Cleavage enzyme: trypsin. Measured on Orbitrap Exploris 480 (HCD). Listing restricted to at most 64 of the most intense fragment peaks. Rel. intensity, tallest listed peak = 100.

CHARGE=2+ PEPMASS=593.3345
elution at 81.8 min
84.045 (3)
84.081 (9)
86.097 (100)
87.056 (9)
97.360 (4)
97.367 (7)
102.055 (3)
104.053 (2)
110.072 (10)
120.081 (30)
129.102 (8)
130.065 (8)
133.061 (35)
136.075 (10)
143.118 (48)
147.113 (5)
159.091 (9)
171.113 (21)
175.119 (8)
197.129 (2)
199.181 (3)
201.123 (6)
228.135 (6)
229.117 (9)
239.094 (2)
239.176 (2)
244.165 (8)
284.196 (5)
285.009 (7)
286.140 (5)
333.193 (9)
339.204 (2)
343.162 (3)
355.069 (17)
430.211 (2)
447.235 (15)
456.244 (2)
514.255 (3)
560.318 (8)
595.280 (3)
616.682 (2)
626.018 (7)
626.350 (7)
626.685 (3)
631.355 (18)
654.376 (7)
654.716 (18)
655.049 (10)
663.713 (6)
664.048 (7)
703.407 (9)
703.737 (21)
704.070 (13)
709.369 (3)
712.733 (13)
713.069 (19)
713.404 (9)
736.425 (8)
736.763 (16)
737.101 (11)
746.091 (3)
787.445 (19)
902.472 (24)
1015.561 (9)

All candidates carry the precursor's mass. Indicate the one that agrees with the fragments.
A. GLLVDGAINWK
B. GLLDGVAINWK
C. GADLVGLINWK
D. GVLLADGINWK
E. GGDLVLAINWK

Candidate B: GLLDGVAINWK.

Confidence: 0.99
Ions assigned: 84.081 Imm-K-NH3; 86.097 Imm-L/I; 87.056 Imm-N; 129.102 y1-H2O; 143.118 a2; 147.113 y1; 159.091 Imm-W; 171.113 b2; 201.123 LD-CO internal; 228.135 IN internal; 229.117 LD internal; 284.196 b3; 286.140 LDG internal; 333.193 y2; 343.162 DGVA internal; 430.211 y3-NH3; 447.235 y3; 456.244 b5; 560.318 y4; 626.350 b7; 631.355 y5; 713.404 y6-NH3; 787.445 y7; 902.472 y8; 1015.561 y9